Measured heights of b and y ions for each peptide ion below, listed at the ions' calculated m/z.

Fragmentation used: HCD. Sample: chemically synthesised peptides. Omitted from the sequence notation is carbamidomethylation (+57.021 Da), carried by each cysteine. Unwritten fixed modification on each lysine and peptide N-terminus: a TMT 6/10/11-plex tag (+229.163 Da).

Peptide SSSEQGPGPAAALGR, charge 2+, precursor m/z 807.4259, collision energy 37
175.119 620 y1
232.140 260 y2
317.202 560 b1
328.198 190 y7^2+
345.224 200 y3
404.234 380 b2
405.235 40 y9^2+
416.262 270 y4
487.299 240 y5
491.266 310 b3
558.336 60 y6
620.309 940 b4
655.389 270 y7
712.410 140 y8
748.367 940 b5
805.389 1000 b6
809.463 690 y9
866.484 970 y10
902.442 60 b7
959.463 690 b8
994.543 550 y11
1056.516 20 b9
1123.585 220 y12
1127.553 230 b10
1198.590 210 b11
1210.617 280 y13
1269.627 190 b12
1297.650 380 y14
1382.711 50 b13
1439.733 230 b14

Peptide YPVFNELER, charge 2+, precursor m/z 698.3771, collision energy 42
175.119 810 y1
304.162 120 y2
393.234 1000 b1
417.246 260 y3
490.286 80 b2
546.288 100 y4
589.355 380 b3
660.331 60 y5
736.423 220 b4
807.400 140 y6
850.466 180 b5
906.468 80 y7
979.509 140 b6
1003.521 630 y8
1221.635 60 b8

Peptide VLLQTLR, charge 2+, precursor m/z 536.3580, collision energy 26
175.119 1000 y1
288.203 70 y2
329.239 490 b1
389.251 40 y3
442.323 220 b2
517.309 100 y4
555.407 260 b3
630.393 200 y5
683.465 410 b4
743.477 710 y6
784.513 620 b5
897.597 530 b6

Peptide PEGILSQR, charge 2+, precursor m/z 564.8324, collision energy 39
175.119 1000 y1
303.178 100 y2
327.223 10 b1
390.210 110 y3
456.266 340 b2
503.294 110 y4
513.287 500 b3
616.378 40 y5
626.371 870 b4
673.399 440 y6
739.455 440 b5
802.442 100 y7
826.487 210 b6

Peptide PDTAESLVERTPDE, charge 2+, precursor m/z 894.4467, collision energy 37
263.087 80 y2
360.140 350 y3
442.250 1000 b2
461.188 140 y4
543.298 120 b3
614.335 170 b4
617.289 300 y5
664.356 410 b10^2+
714.880 190 b11^2+
743.377 280 b5
746.332 80 y6
763.407 480 b12^2+
820.920 970 b13^2+
830.409 630 b6
845.400 60 y7
943.493 350 b7
958.484 50 y8
1042.562 220 b8
1045.516 150 y9
1171.604 170 b9
1174.559 90 y10
1245.596 110 y11
1346.643 260 y12

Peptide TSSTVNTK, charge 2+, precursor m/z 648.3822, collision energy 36
331.218 770 b1
376.276 780 y1
418.250 510 b2
477.323 520 y2
505.282 370 b3
591.366 970 y3
606.330 610 b4
690.435 420 y4
705.398 730 b5
791.482 160 y5
819.441 480 b6
878.514 410 y6
920.489 450 b7
965.547 1000 y7

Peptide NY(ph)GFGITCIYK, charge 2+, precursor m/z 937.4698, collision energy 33
344.213 210 b1
376.276 1000 y1
539.339 380 y2
587.243 210 b2
644.264 130 b3
652.423 80 y3
791.333 120 b4
812.454 160 y4
848.354 130 b5
913.501 300 y5
961.438 250 b6
1083.607 120 y7
1230.675 60 y8
1287.697 120 y9
1335.601 50 b9
1498.664 120 b10
1530.727 60 y10

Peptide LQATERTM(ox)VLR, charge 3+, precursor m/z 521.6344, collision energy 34
175.119 1000 y1
288.203 103 y2
318.181 23 y5^2+
343.254 195 b1
387.271 138 y3
396.231 184 y6^2+
464.774 310 b6^2+
471.313 345 b2
515.298 195 b7^2+
534.307 80 y4
542.350 356 b3
546.795 34 y9^2+
588.816 264 b8^2+
610.824 115 y10^2+
635.354 241 y5
638.350 414 b9^2+
643.398 184 b4
694.892 322 b10^2+
772.440 172 b5

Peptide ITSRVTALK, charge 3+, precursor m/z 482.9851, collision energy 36
245.184 23 y2^2+
343.254 209 b1
344.221 419 b4^2+
376.276 1000 y1
444.302 163 b2
479.798 93 b7^2+
489.360 651 y2
502.327 23 y7^2+
531.334 116 b3
536.340 140 b8^2+
552.851 419 y8^2+
560.397 465 y3
661.445 395 y4
760.513 186 y5

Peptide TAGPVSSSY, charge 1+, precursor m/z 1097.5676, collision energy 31
269.113 60 y2
331.218 630 b1
402.255 920 b2
443.177 50 y4
459.276 920 b3
556.329 180 b4
639.298 200 y6
655.398 1000 b5
696.320 110 y7
742.430 670 b6
767.357 60 y8
829.462 400 b7
916.494 280 b8

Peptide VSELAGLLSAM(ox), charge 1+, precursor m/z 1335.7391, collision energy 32
166.053 30 y1
237.090 20 y2
324.122 30 y3
329.239 170 b1
416.271 90 b2
437.206 20 y4
545.313 490 b3
607.312 10 y6
658.397 580 b4
678.349 10 y7
729.434 650 b5
786.456 830 b6
899.540 1000 b7
1012.624 660 b8
1099.656 310 b9
1170.693 90 b10

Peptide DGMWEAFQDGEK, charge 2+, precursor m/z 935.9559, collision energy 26
345.197 292 b1
376.276 271 y1
402.219 42 b2
533.259 208 b3
562.340 1000 y3
677.367 125 y4
719.338 167 b4
805.425 125 y5
848.381 333 b5
919.418 188 b6
952.494 167 y6
1023.531 250 y7
1066.487 125 b7
1152.573 125 y8
1194.545 83 b8
1309.572 562 b9
1338.653 104 y9
1495.636 104 b11
1526.715 125 y11